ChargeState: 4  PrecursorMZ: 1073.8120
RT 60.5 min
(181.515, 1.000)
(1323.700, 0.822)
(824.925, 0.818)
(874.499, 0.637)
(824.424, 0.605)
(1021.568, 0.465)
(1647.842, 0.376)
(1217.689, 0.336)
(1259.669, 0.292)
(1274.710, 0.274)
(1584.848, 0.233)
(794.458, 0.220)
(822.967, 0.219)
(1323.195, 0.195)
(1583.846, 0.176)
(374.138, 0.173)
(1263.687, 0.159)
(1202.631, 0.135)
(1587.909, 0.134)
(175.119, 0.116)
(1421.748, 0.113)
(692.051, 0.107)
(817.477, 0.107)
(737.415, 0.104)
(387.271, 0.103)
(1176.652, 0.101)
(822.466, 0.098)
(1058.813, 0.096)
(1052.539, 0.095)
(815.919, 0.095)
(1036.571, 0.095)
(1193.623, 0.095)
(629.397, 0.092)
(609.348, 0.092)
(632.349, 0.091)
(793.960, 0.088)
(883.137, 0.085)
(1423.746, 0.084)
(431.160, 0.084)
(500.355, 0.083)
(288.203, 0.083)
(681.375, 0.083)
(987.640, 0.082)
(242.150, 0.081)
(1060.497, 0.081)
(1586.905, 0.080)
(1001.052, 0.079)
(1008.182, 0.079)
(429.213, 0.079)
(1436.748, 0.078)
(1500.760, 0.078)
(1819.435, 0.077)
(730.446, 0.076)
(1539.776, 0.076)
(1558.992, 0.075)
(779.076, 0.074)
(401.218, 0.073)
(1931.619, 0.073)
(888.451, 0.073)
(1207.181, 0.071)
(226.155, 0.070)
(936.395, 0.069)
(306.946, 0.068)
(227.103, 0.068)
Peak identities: 175.119: y1; 288.203: y2; 387.271: y3; 500.355: y4; 629.397: y5; 730.446: y6; 817.477: y7; 874.499: y8; 1021.568: y9; 1217.689: y11; 609.348: y11++; 1274.710: y12; 1421.748: y13; 1647.842: y15; 824.424: y15++; 888.451: y16++; 1176.652: b10; 1263.687: b11; 632.349: b11++; 737.415: b13++; 1586.905: b14; 793.960: b14++; 822.466: b15++; 1001.052: b18++; 1036.571: b19++; 1202.631: b22++; 1323.195: b24++; 1583.846: y15-CH4SO; 1193.623: b22-H2O++; 1500.760: b27-H2O++; 227.103: internal PE; 242.150: internal IQ; 374.138: internal PEM(ox); 401.218: internal GPVF; 429.213: internal PPYA; 431.160: internal PEM(ox)G; 824.925: y15++ isotope; 1584.848: y15-CH4SO isotope; 1587.909: b14 isotope
Proposed sequence: WLGDLHKLNVSPIIGPPYAC(cam)TAIQPEM(ox)GPVFGSTELVIR
P(correct): 99%
Not ruled out: none
Mods: carbamidomethylation on C20 and oxidation on M27
Chemical formula: C196H307N49O55S2
Calculated mass: 4291.2174 Da
Precursor error: +0.4 ppm
Explained intensity: 62%
Measured neutral mass: 4291.219 Da
Residues whose order the peaks leave open: W1-V10, P12-I13, P16-Y18, C20-A22, P25-E26, P29-V30

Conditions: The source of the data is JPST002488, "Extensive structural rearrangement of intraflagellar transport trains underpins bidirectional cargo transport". organism=Chlamydomonas reinhardtii. Sample conditions: strain: CC-4422 (dhc1b-3, mt+); genotype: dhc1b-3 temperature-sensitive dynein-2 heavy chain mutant; material: cilia; treatment: 34 °C for 10 hours, in situ DSSO cross-linking; medium: Tris-acetate-phosphate (TAP); extract: DSSO cross-linked peptides, size exclusion chromatography fraction; fraction: SEC B2. Digestion protease: trypsin. Acquired on Orbitrap Eclipse.